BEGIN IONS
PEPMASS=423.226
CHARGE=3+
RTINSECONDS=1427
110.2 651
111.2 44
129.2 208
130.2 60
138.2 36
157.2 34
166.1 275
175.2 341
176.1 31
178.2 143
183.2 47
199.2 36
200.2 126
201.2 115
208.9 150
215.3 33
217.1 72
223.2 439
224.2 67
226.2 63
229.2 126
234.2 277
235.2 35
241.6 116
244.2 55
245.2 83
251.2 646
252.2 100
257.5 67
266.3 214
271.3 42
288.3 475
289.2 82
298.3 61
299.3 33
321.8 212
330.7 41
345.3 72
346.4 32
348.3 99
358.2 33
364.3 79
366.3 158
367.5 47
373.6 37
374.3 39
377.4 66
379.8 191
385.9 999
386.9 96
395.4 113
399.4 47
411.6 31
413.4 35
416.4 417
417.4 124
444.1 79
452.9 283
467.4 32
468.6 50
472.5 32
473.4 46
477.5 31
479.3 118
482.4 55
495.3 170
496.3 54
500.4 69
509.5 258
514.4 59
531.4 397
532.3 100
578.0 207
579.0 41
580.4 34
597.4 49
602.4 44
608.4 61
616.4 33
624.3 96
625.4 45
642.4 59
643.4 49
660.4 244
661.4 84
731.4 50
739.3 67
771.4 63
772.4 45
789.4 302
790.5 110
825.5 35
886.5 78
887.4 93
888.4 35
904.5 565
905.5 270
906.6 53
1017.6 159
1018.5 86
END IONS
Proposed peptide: LHLDEEDKLR
Match confidence: confident
Other contenders: nothing close
Mods: none | Theoretical neutral mass: 1266.6568 Da | Backbone bonds with an ion: 9 of 9 | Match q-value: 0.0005 | Precursor neutral mass: 1266.656 Da | Order not shown by the fragments: none
Assignments:
H immonium	110.2
y(1)-H2O	157.2
y(1)	175.2
y(3)^2	208.9
a(2)	223.2
b(2)	251.2
y(4)^2	266.3
y(2)	288.3
b(3)	364.3
y(9)^3	385.9
y(6)^2	395.4
y(3)	416.4
y(3) isotope	417.4
y(7)^2	452.9
b(4)	479.3
y(8)^2	509.5
y(4)-NH3	514.4
y(4)	531.4
y(4) isotope	532.3
y(9)^2	578.0
b(5)	608.4
y(5)-H2O	642.4
y(5)	660.4
y(5) isotope	661.4
y(6)	789.4
y(6) isotope	790.5
y(7)-H2O	886.5
y(7)	904.5
y(7) isotope	905.5
y(8)	1017.6
y(8) isotope	1018.5

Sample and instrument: The analysed material came from Homo sapiens. Cleaved with trypsin. Instrument used: Orbitrap Fusion. Fragmentation used: HCD. The fragment scans are low resolution (about ±0.5 m/z).